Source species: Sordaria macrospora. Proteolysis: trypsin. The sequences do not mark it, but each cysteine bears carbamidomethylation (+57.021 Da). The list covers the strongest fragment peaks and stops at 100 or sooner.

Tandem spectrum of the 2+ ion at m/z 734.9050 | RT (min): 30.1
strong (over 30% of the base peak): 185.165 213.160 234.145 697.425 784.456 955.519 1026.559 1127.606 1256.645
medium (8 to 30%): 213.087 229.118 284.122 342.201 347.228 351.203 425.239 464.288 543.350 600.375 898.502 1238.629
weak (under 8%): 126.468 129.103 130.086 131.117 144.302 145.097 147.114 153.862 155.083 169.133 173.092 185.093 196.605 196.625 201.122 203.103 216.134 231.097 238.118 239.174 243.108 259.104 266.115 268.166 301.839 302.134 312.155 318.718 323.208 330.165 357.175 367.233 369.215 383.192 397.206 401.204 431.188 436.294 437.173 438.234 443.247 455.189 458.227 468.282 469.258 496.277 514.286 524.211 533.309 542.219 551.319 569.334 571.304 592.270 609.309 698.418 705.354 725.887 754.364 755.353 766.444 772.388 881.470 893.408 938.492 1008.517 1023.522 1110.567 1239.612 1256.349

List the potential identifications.
IVETAGNSPGPVISK, probability 0.99

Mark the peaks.
147.11: y1
234.15: y2
347.23: y3
543.35: y5
600.38: y6
697.43: y7
784.46: y8
898.50: y9
955.52: y10
1026.56: y11
1127.61: y12
1256.65: y13
213.16: b2
342.20: b3
443.25: b4
514.29: b5
571.30: b6
772.39: b8
1023.52: b11
129.10: y1-H2O
130.09: y1-NH3
216.13: y2-H2O
766.44: y8-H2O
881.47: y9-NH3
938.49: y10-NH3
469.26: y10-H2O 2+
1110.57: y12-NH3
1238.63: y13-H2O
1239.61: y13-NH3
425.24: b4-H2O
496.28: b5-H2O
754.36: b8-H2O
755.35: b8-NH3
185.17: a2
145.10: int. TA-CO
155.08: int. PG
173.09: int. TA
185.09: int. SP
201.12: int. IS
203.10: int. ET-CO
213.09: int. ET-H2O
229.12: int. VE
231.10: int. ET
243.11: int. AGN
259.10: int. GNS
284.12: int. ETA-H2O
302.13: int. ETA
312.16: int. VET-H2O
330.17: int. VET
351.20: int. PGPV
367.23: int. GPVI
401.20: int. VETA
464.29: int. PGPVI
551.32: int. PGPVIS

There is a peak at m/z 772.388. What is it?
At m/z 772.388 the ion is b8, which denotes the first 8 residues (IVETAGNS), charge 1+.

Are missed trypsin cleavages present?
No missed sites.

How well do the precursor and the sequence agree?
Calculated m/z 734.9039 implies an error of +1.5 ppm.